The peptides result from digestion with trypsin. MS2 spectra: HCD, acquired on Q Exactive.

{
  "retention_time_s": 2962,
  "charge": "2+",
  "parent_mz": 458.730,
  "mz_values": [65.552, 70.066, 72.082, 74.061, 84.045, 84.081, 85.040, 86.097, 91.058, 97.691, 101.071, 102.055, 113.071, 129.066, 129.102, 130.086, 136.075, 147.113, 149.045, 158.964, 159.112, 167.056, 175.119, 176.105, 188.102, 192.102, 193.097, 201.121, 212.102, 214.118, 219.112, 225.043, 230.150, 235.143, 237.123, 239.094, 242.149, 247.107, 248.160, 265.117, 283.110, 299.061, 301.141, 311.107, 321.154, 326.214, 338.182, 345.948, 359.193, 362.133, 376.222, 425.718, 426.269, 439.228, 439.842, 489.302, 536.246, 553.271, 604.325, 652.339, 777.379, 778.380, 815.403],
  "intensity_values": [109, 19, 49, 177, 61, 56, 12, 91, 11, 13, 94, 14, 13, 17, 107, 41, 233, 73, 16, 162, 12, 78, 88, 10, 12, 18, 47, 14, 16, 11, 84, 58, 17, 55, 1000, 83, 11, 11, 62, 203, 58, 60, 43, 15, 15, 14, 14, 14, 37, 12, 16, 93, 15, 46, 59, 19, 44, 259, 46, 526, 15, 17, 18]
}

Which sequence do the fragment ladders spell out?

Taking the precursor at m/z 458.730 with its charge of 2+, we get a neutral mass of 915.445 Da.

y ladder as read from the C-terminus, with water plus a proton (19.018) as the base:
y1 175.119: +156.101 = R
y2 338.182: +163.063 = Y
y3 439.228: +101.046 = T
y4 553.271: +114.043 = N
y5 652.339: +99.068 = V
y6 815.403: +163.064 = Y
Going from the last y ion to the whole peptide (MH+): 101.05 = T

Answer: the peptide is TYVNTYR, with calculated mass 915.445 Da.

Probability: 0.99
Annotation: y1 (175.119); y2 (338.182); y3 (439.228); y4 (553.271); y5 (652.339); y6 (815.403); b2 (265.117); y2-NH3 (321.154); y4-NH3 (536.246); b2-H2O (247.107); a1 (74.061); a2 (237.123); internal VN (214.118); immonium V (72.082); immonium Y (136.075)